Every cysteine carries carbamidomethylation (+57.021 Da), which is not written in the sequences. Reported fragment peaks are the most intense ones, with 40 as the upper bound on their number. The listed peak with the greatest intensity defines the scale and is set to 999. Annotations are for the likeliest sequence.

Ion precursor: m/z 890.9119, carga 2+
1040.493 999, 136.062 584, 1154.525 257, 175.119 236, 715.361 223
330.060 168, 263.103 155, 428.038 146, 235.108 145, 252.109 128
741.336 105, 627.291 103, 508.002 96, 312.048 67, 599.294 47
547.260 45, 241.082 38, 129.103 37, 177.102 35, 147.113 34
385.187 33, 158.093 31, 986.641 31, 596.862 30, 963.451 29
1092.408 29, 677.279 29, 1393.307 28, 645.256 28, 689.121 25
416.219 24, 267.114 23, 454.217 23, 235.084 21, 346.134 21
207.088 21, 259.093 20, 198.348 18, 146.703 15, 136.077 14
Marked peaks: 175.119 is y1, 547.260 is y4, 715.361 is y6, 1040.493 is y9, 1154.525 is y10, 263.103 is b2, 627.291 is b5, 741.336 is b6, 158.093 is y1-NH3, 235.108 is a2, 599.294 is a5, 252.109 is int. NH
Best hit: DFLNHNPNNPAWADR (confidence 90%)
Modifications: none
Error: +0.9 ppm
Matched intensity: 60%
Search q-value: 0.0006

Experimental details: Protease for the digest: trypsin.